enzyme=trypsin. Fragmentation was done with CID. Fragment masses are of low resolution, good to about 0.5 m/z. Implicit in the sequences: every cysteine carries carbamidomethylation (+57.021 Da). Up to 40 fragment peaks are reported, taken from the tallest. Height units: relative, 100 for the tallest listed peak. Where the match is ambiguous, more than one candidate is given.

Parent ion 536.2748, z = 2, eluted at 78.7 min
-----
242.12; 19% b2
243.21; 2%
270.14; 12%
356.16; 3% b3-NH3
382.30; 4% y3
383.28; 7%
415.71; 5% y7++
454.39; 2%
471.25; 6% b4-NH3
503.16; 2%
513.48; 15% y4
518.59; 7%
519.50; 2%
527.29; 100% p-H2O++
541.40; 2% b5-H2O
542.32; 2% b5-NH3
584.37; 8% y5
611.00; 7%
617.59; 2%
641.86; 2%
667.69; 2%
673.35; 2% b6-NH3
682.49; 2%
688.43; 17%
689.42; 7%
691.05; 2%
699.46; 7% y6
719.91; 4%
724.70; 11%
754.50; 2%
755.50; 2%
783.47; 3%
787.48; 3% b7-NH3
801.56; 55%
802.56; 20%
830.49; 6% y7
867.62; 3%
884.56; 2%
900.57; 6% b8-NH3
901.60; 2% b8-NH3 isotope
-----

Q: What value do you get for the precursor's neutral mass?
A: 1070.535 Da [(m/z − 1.00728) × 2].

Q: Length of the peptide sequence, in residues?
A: The peptide has 9 residues.

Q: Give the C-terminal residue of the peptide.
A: The residue is lysine (K).

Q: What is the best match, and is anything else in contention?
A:
  QLMDAMNLK[Label:13C(6)15N(2)], 0.99

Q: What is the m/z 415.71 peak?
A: What appears at m/z 415.71 is y7++, namely the last 7 residues (MDAMNLK), charge 2+.

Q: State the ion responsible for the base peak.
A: The annotation at m/z 527.29 is p-H2O++, which stands for the whole peptide after loss of water.

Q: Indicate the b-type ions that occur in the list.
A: b2.